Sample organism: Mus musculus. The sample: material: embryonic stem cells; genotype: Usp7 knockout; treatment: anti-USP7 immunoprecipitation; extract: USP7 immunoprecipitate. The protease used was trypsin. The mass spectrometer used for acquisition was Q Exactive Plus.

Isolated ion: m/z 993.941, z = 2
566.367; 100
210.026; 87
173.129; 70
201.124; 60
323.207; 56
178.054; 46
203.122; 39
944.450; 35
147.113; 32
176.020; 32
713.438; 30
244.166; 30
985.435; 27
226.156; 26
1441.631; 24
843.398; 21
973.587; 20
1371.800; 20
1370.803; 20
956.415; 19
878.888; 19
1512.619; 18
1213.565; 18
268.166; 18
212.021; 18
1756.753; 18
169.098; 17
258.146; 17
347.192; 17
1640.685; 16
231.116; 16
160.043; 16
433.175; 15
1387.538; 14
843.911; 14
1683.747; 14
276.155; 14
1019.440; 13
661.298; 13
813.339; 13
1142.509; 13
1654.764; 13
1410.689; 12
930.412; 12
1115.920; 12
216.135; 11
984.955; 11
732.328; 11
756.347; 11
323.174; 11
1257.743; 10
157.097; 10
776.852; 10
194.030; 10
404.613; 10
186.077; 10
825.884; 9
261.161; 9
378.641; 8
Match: MVSDINNAWGC(+57.02)LEQAEK with a sodium ion in place of a proton (+21.982 Da); the site is not settled, fairly confident
Source protein: Alpha-actinin-1 (Actn1, Q7TPR4)
Organism: Mus musculus
Peaks accounted for: 147.11 y_1; 203.12 a_2; 231.12 b_2; 258.15 y_2-H2O; 276.16 y_2; 347.19 y_3; 433.18 b_4; 878.89 y_15++; 956.42 y_8; 985.44 precursor-NH3++; 1441.63 y_12; 1512.62 b_13; 1640.69 b_14; 1756.75 y_15